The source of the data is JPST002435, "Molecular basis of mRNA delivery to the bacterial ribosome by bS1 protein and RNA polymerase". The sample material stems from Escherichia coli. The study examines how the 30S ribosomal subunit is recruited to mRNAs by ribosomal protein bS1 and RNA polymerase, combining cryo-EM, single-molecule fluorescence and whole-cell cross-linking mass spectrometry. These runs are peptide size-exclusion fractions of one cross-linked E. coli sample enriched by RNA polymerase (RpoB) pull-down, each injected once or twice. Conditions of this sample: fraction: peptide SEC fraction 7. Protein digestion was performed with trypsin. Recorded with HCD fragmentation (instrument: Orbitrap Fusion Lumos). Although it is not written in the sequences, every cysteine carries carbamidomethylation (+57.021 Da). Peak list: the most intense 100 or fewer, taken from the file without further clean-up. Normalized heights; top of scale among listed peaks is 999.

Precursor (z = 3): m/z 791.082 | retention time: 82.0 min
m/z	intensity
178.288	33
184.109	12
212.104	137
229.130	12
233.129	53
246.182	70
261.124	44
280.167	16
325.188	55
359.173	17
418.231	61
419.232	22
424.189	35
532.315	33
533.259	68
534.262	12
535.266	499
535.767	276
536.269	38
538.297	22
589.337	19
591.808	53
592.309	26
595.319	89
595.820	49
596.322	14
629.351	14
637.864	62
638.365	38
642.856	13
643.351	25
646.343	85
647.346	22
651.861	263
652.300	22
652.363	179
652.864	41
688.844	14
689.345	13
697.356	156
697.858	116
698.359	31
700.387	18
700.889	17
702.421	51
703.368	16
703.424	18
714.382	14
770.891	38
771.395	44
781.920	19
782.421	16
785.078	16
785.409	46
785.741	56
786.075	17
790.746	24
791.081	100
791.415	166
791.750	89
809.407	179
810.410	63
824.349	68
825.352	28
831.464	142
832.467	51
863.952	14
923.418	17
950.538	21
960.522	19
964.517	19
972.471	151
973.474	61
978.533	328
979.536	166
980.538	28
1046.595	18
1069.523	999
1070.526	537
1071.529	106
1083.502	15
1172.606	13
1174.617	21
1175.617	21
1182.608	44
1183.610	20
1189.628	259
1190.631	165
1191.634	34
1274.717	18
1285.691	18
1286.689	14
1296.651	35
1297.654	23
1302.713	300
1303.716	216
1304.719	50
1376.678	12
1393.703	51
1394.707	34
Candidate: KFE[Methyl]LGLEFPNLPYYIDGDVK (75%); else K[Methyl]FELGLEFPNLPYYIDGDVK (10%)
Peak assignments for the leading candidate:
ion	m/z
y(2) +VK	246.182
y(4) +GD	418.231
y(5) +D	533.259
y(6) +I	646.343
y(7) +Y	809.407
y(8) +Y	972.471
y(9) +P	1069.523
y(9)^2	535.266
y(10) +L	1182.608
y(10)^2	591.808
y(11) +N	1296.651
y(12) +P	1393.703
y(12)^2	697.356
y(13)^2 +F	770.891
b(4)	532.315
b(5) +G	589.337
b(6) +L	702.421
b(7) +E	831.464
b(8) +F	978.533
b(9)^2 +P	538.297
b(10) +N	1189.628
b(10)^2	595.319
b(11) +L	1302.713
b(11)^2	651.861
b(12)^2 +P	700.387
b(13)^2 +Y	781.920
y(12)-17	1376.678
y(12)-17^2	688.844
b(8)-18	960.522
b(10)-17	1172.606
b(11)-17	1285.691
b(11)-18^2	642.856
b(11)-17^2	643.351
a(8)	950.538
a(11)	1274.717
parent-18^3	785.078
parent-17^3	785.409
parent^3	791.081
internal PN-28	184.109
internal PN	212.104
internal PY-28	233.129
internal PY	261.124
internal PNL	325.188
internal FPN	359.173
internal PYY	424.189
internal PYYID	652.300
y(4)+i	419.232
y(5)+i	534.262
y(9)^2+i	535.767
y(9)^2+2i	536.269
y(10)^2+i	592.309
b(10)^2+i	595.820
b(10)^2+2i	596.322
y(6)+i	647.346
b(11)^2+i	652.363
b(11)^2+2i	652.864
y(12)-17^2+i	689.345
y(12)^2+i	697.858
y(12)^2+2i	698.359
b(12)^2+i	700.889
b(6)+i	703.424
y(13)^2+i	771.395
b(13)^2+i	782.421
parent-17^3+i	785.741
parent-17^3+2i	786.075
parent^3+i	791.415
parent^3+2i	791.750
y(7)+i	810.410
b(7)+i	832.467
y(8)+i	973.474
b(8)+i	979.536
b(8)+2i	980.538
y(9)+i	1070.526
y(9)+2i	1071.529
y(10)+i	1183.610
b(10)+i	1190.631
b(10)+2i	1191.634
b(11)-17+i	1286.689
y(11)+i	1297.654
b(11)+i	1303.716
b(11)+2i	1304.719
y(12)+i	1394.707